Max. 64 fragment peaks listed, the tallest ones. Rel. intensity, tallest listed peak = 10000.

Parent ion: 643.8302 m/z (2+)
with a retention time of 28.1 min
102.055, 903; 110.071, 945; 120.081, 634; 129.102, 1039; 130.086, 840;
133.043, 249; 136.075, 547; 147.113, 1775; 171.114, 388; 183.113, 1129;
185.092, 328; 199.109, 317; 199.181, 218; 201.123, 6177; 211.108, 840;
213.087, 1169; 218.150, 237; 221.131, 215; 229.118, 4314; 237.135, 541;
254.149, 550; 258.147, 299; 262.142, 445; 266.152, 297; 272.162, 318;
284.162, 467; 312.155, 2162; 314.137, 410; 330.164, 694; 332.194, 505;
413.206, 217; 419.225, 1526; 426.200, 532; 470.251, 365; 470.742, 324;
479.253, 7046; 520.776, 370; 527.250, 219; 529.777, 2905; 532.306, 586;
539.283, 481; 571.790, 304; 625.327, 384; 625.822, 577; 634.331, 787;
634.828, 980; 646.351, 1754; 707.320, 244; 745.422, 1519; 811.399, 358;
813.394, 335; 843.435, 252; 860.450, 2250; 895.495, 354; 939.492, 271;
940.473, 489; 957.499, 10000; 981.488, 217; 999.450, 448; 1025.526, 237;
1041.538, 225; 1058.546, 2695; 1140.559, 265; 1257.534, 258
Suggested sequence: EVTPDVNISGQK 0.99
Modified residues: none; Elemental formula: C54H91N15O21; Precursor mass error: -4.3 ppm; Share of listed intensity explained: 83%; Bond coverage: 9 of 11; Taxon: Homo sapiens; Observed mass: 1285.646 Da; Order taken from the database: E1-V2, G10-Q11
Peaks accounted for:
102.055: a(1)
129.102: y(1)-18
130.086: y(1)-17
147.113: y(1)
171.114: internal TP-28
185.092: internal PD-28
199.109: internal TP
201.123: a(2)
211.108: b(2)-18
213.087: internal PD
229.118: b(2)
258.147: y(2)-17
312.155: b(3)-18
314.137: internal TPD
330.164: b(3)
332.194: y(3)
413.206: internal VTPD
419.225: y(4)
426.200: internal PDVN
470.251: y(9)-18^2
470.742: y(9)-17^2
479.253: y(9)^2
520.776: y(10)-18^2
529.777: y(10)^2
532.306: y(5)
539.283: internal PDVNI
634.828: precursor-18^2
646.351: y(6)
745.422: y(7)
860.450: y(8)
939.492: y(9)-18
940.473: y(9)-17
957.499: y(9)
1058.546: y(10)
1140.559: b(11)

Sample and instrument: Species: Homo sapiens. Fragmentation: HCD.